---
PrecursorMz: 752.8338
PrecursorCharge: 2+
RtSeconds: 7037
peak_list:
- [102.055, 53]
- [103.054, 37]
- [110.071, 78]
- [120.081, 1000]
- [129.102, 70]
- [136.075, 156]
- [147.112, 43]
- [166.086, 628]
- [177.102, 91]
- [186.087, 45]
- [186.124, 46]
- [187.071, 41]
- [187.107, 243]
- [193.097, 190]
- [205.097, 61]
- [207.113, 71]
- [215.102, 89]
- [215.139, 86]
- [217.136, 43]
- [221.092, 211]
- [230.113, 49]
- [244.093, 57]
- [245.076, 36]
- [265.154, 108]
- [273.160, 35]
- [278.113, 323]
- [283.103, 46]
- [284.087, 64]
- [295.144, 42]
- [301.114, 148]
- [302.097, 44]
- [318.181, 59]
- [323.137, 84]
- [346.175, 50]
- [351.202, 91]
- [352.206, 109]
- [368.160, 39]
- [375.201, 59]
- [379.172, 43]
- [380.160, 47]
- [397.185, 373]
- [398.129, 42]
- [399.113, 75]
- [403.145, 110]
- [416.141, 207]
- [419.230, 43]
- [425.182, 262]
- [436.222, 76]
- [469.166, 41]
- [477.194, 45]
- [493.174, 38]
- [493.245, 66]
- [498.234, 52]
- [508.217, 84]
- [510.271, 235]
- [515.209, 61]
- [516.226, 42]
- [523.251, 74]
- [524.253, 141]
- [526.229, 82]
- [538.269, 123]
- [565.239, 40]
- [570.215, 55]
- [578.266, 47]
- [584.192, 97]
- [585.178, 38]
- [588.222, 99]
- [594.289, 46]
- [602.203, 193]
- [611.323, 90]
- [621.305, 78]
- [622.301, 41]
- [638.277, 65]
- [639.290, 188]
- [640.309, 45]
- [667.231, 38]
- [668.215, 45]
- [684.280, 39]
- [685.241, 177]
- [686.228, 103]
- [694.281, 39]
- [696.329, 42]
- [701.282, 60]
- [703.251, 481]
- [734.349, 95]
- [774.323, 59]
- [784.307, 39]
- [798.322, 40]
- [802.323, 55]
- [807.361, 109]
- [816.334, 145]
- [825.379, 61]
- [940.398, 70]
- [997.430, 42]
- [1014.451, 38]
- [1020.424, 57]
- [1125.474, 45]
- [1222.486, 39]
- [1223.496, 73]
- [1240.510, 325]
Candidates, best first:
  GYGFITGEDGQDVF	confident
Elemental formula: C68H93N15O24 | Calculated mass: 1503.6518 Da | Precursor mass error: +0.8 ppm | Backbone bonds with an ion: 11 of 13 | Protein match: Cold-shock protein (GXM18_07700, A0ABX6J5K1)
Fragment ions:
imm(F) 120.081
y1+ 166.086
a4+ 397.185
b12+ 1240.510
b3+ 278.113
b4+ 425.182
a5+ 510.271
b2+ 221.092
DGQD internal 416.141
a2+ 193.097
imm(Y) 136.075
DGQ internal 301.114
b5+ 538.269
TGED internal 403.145
b8-H2O+ 807.361
y2+ 265.154
b6-H2O+ 621.305
b12-NH3+ 1223.496
b9+ 940.398
GED-H2O internal 284.087
b8+ 825.379
GFI internal 318.181
imm(E) 102.055
b11+ 1125.474
GED internal 302.097
GFIT internal 419.230
b7+ 696.329
b10+ 997.430
b12-H2O+ 1222.486
YGF internal 368.160

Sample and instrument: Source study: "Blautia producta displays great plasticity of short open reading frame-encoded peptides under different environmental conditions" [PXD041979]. This one is from Blautia producta ATCC 27340 = DSM 2950. Sample details: strain: DSM 2950; genome: CP039126; material: cells; time: exponential phase; medium: YCFA; extract: low-molecular-weight fraction, basic depletion (ACN/TEAB). Digested with trypsin. How were the ions fragmented? By HCD.